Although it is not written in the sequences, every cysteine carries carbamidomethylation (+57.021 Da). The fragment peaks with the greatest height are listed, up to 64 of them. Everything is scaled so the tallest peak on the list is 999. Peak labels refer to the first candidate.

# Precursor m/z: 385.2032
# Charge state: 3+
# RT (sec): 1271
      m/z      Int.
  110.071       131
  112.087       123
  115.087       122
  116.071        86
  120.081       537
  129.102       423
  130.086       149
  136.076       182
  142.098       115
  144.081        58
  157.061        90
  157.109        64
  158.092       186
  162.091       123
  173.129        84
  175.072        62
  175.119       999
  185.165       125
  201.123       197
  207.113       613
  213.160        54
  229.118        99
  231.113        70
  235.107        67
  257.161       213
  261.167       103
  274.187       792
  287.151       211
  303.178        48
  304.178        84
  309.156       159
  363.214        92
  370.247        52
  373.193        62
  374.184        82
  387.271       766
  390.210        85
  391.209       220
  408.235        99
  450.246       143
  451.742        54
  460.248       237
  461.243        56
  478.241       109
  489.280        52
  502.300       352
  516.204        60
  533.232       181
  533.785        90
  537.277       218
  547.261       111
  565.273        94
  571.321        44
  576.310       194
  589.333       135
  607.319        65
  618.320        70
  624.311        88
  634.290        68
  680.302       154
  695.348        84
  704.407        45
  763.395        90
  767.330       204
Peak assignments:
  175.119 y(1)
  274.187 y(2)
  387.271 y(3)
  207.113 a(2)
  120.081 immonium F
  502.300 y(4)
  460.248 y(8)²⁺
  391.209 b(3)
  537.277 a(5)
  257.161 y(2)-NH3
  767.330 b(7)
  201.123 internal-DL-CO
  158.092 y(1)-NH3
  450.246 a(4)
  589.333 y(5)
  185.165 internal-LV-CO
  112.087 immonium R-NH3
  547.261 b(5)-H2O
  478.241 b(4)
  229.118 internal-DL
  565.273 b(5)
  363.214 a(3)
  763.395 y(7)
  533.785 y(9)²⁺
  157.061 internal-SS-H2O
  304.178 internal-FR
  374.184 b(3)-NH3
  231.113 b(4)-NH3²⁺
  634.290 b(6)-H2O
  235.107 b(2)
  157.109 y(1)-H2O
  175.072 internal-SS
  213.160 internal-LV
  451.742 y(8)-NH3²⁺
  370.247 y(3)-NH3
  571.321 y(5)-H2O
Putative peptide: SFRSSSDLVR (0.99)
Monoisotopic mass: 1152.5887 Da | Backbone bonds with an ion: 9 of 9 | Precursor neutral mass: 1152.588 Da | Residues the ladder does not order: none

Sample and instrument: Sample conditions: run type: standard. The fragments were produced by HCD. The peptides are synthetic standards.